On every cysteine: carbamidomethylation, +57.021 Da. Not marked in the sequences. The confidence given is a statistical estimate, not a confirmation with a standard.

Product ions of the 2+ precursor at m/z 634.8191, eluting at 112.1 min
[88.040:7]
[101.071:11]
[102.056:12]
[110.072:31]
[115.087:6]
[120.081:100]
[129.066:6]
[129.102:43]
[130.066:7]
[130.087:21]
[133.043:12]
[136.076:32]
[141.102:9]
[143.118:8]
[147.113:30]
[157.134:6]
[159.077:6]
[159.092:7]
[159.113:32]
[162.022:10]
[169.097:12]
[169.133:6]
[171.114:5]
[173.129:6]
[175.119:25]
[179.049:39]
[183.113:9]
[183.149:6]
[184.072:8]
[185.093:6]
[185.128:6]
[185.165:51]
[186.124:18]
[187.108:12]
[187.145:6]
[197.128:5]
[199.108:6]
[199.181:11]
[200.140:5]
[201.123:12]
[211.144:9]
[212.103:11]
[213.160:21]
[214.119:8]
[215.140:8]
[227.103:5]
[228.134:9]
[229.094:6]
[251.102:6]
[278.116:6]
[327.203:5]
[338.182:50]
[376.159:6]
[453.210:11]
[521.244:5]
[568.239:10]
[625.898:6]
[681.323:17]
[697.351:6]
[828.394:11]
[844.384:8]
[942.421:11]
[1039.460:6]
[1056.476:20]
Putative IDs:
  VLNNFLDDYR (confidence 0.99)
PTMs: none
Formula: C57H85N15O18
Calculated mass: 1267.6197 Da
Precursor mass error: +3.1 ppm
Intensity explained: 43%
Cleavages seen: 8 of 9
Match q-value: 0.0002
Protein match: UDP-Glucose Glycoprotein glucosylTransferase (uggt-1, Q9GPA0)
Protein's organism: Caenorhabditis elegans
Order not fixed by the main ion series: V1-L2
Peak annotations:
[88.040:7] [imm. D]
[101.071:11] [?]
[102.056:12] [?]
[110.072:31] [?]
[115.087:6] [?]
[120.081:100] [imm. F]
[129.066:6] [?]
[129.102:43] [?]
[130.066:7] [?]
[130.087:21] [?]
[133.043:12] [?]
[136.076:32] [imm. Y]
[141.102:9] [?]
[143.118:8] [?]
[147.113:30] [?]
[157.134:6] [?]
[159.077:6] [?]
[159.092:7] [?]
[159.113:32] [?]
[162.022:10] [?]
[169.097:12] [?]
[169.133:6] [?]
[171.114:5] [?]
[173.129:6] [?]
[175.119:25] [y1]
[179.049:39] [?]
[183.113:9] [?]
[183.149:6] [?]
[184.072:8] [?]
[185.093:6] [?]
[185.128:6] [?]
[185.165:51] [a2]
[186.124:18] [?]
[187.108:12] [?]
[187.145:6] [?]
[197.128:5] [?]
[199.108:6] [?]
[199.181:11] [?]
[200.140:5] [int(LN-CO)]
[201.123:12] [?]
[211.144:9] [?]
[212.103:11] [?]
[213.160:21] [b2]
[214.119:8] [?]
[215.140:8] [?]
[227.103:5] [?]
[228.134:9] [int(LN)]
[229.094:6] [int(NN)]
[251.102:6] [?]
[278.116:6] [?]
[327.203:5] [b3]
[338.182:50] [y2]
[376.159:6] [int(NNF)]
[453.210:11] [y3]
[521.244:5] [?]
[568.239:10] [y4]
[625.898:6] [?]
[681.323:17] [y5]
[697.351:6] [?]
[828.394:11] [y6]
[844.384:8] [?]
[942.421:11] [?]
[1039.460:6] [y8-NH3]
[1056.476:20] [y8]

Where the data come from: Organisms in this study: Caenorhabditis elegans and Homo sapiens. The proteins underwent trypsin digestion. Fragmentation was carried out by HCD, with Q Exactive HF as the instrument.